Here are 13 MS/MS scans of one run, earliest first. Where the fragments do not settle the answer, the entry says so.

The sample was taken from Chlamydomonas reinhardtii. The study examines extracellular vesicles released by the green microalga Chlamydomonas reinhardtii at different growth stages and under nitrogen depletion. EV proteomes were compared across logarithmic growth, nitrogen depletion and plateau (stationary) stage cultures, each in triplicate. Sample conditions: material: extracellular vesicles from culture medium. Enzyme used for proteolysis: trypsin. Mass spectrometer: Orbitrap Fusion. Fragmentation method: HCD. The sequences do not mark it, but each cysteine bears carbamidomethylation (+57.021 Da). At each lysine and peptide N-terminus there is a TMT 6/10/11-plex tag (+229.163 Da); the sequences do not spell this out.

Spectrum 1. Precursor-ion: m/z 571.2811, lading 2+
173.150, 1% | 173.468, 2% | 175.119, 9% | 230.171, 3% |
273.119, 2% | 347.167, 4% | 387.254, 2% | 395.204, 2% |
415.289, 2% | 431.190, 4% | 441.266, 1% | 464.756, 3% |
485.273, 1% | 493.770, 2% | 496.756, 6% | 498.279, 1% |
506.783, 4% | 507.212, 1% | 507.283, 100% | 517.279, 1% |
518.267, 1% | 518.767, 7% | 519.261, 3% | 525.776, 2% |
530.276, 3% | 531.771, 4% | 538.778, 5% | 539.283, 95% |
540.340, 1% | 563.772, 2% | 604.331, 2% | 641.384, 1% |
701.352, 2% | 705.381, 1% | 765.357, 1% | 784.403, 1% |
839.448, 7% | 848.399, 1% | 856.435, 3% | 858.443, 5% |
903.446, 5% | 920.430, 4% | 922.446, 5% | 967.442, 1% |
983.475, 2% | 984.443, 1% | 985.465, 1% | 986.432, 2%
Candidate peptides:
#1 M(ox)QVTM(ox)DR [more likely than not]
Assignments:
y1 175.119
y6 765.357
b3 604.331
b4 705.381
b6 967.442
y2-NH3 273.119
b2-CH4SO 441.266
b4-CH4SO 641.384
b6-CH4SO 903.446
prec-CH4SO(2+) 539.283
whole tag 230.171

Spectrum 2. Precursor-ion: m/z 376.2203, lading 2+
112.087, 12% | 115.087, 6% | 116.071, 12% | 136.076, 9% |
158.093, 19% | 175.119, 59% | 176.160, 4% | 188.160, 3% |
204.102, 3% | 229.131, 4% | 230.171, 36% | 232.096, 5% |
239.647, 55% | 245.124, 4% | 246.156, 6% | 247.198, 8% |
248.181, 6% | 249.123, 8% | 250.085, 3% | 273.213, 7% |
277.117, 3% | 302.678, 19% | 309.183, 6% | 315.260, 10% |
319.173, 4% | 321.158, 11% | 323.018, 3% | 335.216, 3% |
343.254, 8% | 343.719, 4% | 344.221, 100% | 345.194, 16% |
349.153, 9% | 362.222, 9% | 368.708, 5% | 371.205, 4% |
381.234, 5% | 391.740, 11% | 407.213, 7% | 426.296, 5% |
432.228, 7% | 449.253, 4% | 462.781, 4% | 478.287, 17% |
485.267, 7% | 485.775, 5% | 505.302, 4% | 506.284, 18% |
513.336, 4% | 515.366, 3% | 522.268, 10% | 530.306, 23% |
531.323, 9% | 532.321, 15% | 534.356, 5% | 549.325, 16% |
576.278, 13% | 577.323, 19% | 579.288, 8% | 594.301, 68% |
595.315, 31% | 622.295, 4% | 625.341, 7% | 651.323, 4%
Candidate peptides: unidentified

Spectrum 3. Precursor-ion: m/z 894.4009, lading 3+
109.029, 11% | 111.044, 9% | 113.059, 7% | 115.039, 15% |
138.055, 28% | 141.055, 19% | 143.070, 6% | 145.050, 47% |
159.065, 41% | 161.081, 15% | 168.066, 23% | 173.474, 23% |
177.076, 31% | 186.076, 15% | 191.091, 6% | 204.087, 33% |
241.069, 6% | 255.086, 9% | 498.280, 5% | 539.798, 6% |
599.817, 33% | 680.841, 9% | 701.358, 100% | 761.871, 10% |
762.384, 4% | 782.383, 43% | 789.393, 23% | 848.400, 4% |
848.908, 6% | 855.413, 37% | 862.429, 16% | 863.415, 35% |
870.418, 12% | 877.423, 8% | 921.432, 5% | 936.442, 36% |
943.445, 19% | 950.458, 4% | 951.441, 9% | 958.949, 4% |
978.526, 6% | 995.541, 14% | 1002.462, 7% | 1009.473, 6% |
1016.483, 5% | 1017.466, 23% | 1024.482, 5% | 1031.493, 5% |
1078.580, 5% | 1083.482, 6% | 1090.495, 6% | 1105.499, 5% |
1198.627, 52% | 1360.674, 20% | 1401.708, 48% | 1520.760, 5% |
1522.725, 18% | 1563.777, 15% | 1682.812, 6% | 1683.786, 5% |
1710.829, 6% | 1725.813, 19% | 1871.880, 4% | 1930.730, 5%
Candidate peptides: unidentified

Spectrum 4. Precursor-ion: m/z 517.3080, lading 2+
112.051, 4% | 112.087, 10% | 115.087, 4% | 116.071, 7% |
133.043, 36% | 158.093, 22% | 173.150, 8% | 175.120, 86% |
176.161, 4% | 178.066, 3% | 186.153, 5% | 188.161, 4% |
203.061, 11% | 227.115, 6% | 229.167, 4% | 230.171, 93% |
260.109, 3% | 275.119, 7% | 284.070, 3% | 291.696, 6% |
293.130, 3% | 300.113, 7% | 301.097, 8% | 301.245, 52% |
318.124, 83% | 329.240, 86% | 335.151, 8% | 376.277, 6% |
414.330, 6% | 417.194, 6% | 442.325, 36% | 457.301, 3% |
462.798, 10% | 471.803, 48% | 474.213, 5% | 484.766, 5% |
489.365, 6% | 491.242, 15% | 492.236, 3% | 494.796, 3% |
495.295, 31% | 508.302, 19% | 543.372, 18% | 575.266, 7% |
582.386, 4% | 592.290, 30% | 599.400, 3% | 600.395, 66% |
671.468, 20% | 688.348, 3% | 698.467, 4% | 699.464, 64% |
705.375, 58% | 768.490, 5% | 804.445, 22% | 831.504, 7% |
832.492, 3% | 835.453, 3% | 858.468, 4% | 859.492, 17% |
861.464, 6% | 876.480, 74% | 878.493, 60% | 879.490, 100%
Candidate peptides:
#1 VITGVCR [highly likely]
Modified residues: only the fixed ones
Molecular formula: C41[13C]4H81N12[15N]O12S
Cleavages seen: 6 of 6
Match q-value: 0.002
Assignments:
y1 175.120
y2 335.151
y4 491.242
y5 592.290
y6 705.375
b1 329.240
b2 442.325
b3 543.372
b4 600.395
b5 699.464
b6 859.492
y1-NH3 158.093
y2-NH3 318.124
y3-NH3 417.194
y4-NH3 474.213
y5-NH3 575.266
y6-NH3 688.348
b4-H2O 582.386
a1 301.245
a2 414.330
a5 671.468
a6 831.504
prec-H2O(2+) 508.302
int. VC 260.109
Imm-R-NH3 112.087
Imm-C(cam) 133.043
whole tag 230.171

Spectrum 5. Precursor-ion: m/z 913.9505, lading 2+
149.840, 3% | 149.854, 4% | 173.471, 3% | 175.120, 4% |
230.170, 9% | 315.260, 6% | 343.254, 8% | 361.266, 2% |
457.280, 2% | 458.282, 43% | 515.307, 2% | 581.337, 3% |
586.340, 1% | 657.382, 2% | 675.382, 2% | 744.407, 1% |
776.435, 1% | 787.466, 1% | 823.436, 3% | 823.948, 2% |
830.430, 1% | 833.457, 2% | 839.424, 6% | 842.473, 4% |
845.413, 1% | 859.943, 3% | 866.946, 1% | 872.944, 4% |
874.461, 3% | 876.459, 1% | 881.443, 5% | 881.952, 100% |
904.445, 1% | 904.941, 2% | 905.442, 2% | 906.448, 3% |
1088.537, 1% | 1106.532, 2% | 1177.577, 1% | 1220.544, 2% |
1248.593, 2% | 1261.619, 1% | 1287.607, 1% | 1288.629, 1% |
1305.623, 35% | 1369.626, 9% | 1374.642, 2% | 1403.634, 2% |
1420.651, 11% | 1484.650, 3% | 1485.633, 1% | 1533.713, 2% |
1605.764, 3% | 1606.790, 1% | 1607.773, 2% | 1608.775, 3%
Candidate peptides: no peptide assigned

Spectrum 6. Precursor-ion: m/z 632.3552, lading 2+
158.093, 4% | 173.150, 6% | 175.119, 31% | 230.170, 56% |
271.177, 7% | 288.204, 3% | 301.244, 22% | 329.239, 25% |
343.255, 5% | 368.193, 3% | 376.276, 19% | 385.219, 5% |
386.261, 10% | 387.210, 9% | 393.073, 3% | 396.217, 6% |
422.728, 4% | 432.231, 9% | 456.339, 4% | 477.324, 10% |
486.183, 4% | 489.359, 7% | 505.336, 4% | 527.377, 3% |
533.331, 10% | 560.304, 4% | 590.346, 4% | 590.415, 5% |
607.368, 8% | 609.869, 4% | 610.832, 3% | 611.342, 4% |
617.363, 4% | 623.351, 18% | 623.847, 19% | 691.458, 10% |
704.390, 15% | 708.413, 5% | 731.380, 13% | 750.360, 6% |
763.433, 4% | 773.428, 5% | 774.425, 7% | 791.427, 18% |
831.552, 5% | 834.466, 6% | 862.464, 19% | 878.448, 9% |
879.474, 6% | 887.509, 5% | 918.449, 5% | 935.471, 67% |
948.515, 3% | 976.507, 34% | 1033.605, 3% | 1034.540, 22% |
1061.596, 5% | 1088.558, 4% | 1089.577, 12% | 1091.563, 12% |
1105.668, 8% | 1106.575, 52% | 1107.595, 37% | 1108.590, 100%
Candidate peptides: unidentified

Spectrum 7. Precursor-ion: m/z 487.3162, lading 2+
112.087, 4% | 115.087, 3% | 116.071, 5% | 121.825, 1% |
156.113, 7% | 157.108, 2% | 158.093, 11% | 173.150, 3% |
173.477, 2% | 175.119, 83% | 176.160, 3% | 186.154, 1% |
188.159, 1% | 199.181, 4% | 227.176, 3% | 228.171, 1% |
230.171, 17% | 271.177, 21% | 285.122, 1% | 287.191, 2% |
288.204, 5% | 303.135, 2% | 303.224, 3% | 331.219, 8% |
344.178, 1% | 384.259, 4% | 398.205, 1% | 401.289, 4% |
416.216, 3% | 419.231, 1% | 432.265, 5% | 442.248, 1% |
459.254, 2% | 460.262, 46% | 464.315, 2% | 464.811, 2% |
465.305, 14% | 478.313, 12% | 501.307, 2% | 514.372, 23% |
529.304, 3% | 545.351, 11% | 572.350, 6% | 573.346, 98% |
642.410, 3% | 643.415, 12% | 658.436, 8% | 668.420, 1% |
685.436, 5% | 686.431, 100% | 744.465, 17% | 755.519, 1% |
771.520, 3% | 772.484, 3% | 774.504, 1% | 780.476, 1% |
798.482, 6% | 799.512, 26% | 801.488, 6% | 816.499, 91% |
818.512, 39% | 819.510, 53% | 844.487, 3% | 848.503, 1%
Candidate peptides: unidentified

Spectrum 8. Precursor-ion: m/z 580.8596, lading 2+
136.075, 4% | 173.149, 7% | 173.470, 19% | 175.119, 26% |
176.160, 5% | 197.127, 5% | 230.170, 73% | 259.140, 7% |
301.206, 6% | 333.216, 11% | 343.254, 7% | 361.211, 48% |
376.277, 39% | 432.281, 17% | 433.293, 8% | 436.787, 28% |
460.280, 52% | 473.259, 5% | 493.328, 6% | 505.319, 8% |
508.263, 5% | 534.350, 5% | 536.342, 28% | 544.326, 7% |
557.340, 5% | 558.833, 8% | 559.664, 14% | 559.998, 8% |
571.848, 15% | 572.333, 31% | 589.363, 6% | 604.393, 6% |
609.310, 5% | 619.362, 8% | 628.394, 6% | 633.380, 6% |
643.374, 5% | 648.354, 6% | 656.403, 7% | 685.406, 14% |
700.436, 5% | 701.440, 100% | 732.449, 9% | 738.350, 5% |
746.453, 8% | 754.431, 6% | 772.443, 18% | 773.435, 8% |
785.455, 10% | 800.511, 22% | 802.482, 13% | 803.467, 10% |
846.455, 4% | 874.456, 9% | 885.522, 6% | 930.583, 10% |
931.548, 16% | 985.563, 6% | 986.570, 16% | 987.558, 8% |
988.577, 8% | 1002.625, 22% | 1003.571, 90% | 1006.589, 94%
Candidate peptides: no confident match

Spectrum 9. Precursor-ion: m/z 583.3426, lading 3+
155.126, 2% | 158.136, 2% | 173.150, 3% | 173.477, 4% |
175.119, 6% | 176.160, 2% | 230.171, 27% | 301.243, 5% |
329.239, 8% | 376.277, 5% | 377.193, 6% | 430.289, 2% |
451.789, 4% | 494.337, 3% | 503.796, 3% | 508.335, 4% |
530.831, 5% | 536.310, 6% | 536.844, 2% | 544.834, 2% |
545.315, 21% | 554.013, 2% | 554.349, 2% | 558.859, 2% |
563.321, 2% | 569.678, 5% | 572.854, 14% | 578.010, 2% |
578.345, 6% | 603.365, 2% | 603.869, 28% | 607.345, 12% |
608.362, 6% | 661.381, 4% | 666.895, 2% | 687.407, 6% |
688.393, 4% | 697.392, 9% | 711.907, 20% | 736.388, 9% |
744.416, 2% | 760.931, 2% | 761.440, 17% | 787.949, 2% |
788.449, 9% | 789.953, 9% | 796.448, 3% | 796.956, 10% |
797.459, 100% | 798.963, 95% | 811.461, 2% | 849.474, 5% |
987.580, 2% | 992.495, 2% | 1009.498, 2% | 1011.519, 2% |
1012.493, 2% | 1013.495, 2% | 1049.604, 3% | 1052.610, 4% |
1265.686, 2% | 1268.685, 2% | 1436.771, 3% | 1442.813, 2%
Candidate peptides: no reliable match

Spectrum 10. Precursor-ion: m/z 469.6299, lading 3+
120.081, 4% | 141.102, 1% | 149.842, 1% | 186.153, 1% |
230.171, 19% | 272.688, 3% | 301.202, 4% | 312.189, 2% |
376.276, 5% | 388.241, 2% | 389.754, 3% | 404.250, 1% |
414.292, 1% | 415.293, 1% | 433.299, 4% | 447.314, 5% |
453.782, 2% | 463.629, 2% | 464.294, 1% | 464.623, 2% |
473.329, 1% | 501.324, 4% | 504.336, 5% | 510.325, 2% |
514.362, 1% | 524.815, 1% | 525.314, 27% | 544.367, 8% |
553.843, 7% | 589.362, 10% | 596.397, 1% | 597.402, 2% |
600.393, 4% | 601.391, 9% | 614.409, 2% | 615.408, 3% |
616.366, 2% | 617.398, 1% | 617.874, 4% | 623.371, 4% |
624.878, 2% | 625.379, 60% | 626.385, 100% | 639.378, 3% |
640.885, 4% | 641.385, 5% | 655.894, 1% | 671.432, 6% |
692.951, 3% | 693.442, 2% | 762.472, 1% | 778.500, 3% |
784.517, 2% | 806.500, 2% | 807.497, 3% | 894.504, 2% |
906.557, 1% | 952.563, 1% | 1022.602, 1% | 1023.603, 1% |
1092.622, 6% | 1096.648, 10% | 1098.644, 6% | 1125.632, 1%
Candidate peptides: no reliable match

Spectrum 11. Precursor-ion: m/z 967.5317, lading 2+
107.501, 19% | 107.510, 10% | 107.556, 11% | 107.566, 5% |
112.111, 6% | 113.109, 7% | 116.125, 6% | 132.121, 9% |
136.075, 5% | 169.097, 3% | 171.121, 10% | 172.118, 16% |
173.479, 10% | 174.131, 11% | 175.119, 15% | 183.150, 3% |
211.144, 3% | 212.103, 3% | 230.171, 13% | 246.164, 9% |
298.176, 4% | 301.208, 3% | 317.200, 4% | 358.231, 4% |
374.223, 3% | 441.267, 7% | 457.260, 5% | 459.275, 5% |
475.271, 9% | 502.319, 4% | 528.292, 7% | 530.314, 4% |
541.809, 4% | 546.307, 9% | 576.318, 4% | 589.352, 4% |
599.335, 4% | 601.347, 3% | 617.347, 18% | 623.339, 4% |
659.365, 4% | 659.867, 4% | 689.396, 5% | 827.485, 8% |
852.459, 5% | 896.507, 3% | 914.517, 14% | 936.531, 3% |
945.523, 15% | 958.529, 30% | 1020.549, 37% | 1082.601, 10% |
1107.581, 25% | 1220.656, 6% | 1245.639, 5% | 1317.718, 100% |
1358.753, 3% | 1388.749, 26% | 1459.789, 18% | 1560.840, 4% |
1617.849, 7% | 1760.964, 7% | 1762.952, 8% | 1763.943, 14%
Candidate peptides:
#1 SAASARTARSGLNWTR [more likely than not]
Assignments:
y1 175.119
y11 1317.718
y11(2+) 659.365
y12 1388.749
y15 1617.849
b1 317.200
b3 459.275
b4 546.307
b5 617.347
b8 945.523
b11(2+) 623.339
b12 1358.753
b3-H2O 441.267
b4-H2O 528.292
b5-H2O 599.335
a5 589.352
prec-H2O(2+) 958.529
whole tag 230.171
y11(2+) 13C 659.867

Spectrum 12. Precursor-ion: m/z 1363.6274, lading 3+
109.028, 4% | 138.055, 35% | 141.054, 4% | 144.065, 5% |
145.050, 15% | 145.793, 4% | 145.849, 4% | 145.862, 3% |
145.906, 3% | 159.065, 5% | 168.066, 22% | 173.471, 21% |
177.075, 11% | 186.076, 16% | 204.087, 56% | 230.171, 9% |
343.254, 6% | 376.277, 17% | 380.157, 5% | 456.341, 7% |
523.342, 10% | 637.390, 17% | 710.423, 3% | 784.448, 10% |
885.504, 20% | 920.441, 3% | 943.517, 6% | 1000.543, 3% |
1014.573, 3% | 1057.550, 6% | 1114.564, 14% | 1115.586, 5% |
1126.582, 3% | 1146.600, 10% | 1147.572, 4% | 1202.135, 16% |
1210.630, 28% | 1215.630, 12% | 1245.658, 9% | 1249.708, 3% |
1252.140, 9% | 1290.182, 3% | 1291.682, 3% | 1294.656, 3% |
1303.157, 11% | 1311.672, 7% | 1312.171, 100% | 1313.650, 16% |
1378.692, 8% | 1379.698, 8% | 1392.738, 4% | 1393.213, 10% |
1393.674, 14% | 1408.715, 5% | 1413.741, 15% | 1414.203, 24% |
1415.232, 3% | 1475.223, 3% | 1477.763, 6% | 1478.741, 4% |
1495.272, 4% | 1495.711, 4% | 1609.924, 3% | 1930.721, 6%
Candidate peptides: no reliable match

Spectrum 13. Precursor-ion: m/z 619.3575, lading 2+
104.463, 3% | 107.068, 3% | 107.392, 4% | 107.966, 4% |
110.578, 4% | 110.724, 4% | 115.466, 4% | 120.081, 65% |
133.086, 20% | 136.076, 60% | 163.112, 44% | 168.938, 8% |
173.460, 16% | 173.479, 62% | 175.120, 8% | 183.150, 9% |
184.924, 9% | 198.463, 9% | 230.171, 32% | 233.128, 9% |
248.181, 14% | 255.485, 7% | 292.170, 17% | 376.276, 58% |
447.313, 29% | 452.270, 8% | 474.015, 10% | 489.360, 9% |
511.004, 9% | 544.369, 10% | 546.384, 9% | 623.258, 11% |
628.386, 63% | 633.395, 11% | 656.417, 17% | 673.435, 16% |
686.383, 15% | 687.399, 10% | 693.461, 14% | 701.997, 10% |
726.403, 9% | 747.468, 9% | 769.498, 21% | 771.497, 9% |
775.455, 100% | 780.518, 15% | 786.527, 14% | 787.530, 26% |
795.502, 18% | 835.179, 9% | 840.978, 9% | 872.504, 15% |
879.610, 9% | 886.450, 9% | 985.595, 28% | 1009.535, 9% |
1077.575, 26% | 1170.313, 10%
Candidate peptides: unidentified